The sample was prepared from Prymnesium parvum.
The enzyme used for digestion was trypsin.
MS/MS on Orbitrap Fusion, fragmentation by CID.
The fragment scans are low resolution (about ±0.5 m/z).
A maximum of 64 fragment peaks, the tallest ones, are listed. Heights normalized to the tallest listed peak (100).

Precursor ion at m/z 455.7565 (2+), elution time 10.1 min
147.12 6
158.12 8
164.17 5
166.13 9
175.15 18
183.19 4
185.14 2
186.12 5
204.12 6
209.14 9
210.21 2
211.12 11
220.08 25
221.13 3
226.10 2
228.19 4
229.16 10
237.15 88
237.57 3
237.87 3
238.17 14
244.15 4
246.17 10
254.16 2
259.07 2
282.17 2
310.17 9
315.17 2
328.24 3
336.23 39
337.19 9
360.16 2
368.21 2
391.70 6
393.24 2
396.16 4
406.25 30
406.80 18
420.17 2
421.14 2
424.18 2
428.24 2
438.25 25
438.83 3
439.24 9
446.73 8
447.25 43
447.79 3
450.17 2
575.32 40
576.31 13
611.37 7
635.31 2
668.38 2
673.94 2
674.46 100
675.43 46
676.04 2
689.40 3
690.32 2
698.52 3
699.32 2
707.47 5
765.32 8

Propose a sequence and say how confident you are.
VHVGQSVGK (99%)

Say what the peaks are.
147.12	y1
186.12	y2-H2O
204.12	y2
209.14	a2
237.15	b2
336.23	b3
393.24	b4
406.25	y8²⁺
447.25	prec-H2O²⁺
575.32	y6
576.31	y6 iso1
674.46	y7
675.43	y7 iso1
689.40	b7-H2O
707.47	b7